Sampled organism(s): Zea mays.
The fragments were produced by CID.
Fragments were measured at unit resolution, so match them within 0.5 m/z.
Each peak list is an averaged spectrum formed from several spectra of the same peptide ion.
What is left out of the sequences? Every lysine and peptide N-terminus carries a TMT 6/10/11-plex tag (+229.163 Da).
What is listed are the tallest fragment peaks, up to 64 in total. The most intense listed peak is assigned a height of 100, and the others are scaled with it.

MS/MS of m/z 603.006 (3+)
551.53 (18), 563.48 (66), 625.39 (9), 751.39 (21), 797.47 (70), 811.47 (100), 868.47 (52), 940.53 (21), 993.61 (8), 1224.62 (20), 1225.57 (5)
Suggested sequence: VATPAQAQEVHASLR [very likely, 90%]
Calculated mass: 1805.9951 Da | Matched intensity: 88% | Cleavages seen: 5 of 14 | From protein: Triosephosphate isomerase, cytosolic (P12863) | Location: 176-190 | Order taken from the database: V1-Q6, H11-R15
Peak annotations: 563.48 b9++ | 751.39 b13-H2O++ | 797.47 b6 | 811.47 y7 | 868.47 b7 | 993.61 y9-NH3 | 1224.62 b10 | 1225.57 b10 iso1